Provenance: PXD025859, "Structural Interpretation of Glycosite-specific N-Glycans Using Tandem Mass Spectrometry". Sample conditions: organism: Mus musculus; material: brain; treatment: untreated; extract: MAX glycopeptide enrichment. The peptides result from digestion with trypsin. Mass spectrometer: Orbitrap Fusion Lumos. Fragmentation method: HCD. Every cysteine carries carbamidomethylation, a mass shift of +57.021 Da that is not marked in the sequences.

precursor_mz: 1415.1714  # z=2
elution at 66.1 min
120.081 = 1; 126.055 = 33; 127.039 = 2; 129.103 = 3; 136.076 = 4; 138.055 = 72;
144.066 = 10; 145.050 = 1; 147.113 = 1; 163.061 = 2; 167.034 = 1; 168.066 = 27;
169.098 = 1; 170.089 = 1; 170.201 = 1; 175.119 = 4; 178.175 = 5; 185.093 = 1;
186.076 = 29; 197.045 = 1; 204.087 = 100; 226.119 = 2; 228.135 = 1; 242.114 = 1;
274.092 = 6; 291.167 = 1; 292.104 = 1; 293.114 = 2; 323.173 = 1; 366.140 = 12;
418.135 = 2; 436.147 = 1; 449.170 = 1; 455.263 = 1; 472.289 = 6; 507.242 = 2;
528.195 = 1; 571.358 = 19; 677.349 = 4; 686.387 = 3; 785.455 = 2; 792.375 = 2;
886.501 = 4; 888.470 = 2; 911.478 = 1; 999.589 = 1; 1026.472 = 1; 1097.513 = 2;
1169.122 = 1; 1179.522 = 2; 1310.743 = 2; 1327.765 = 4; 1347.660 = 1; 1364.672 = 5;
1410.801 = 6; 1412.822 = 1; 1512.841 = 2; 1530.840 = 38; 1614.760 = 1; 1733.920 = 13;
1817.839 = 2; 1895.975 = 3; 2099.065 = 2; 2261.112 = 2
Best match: YESSLYSQEYSKPAVASFN[Deamidated]GLSEGSK
Estimated confidence: fairly confident
Mods: deamidation on N19 | Calculated monoisotopic mass: 2828.3028 Da | Precursor error: +9.0 ppm | Backbone bonds with an ion: 9 of 25 | Protein match: Microtubule-associated protein 1B (Map1b, P14873) | Position in protein: 1162-1187 | Organism: Mus musculus | Measured neutral mass: 2828.328 Da | Order not fixed by the main ion series: Y1-E2, S3-K12, P13-V15, S17-F18, G20-L21, S22-E23, G24-S25
Labelled peaks: 120.081 imm. F; 129.103 y1-H2O; 136.076 imm. Y; 147.113 y1; 291.167 y3; 293.114 b2; 449.170 b4-H2O; 507.242 y5; 677.349 y7; 792.375 y8; 1026.472 y10; 1097.513 y11; 1364.672 y14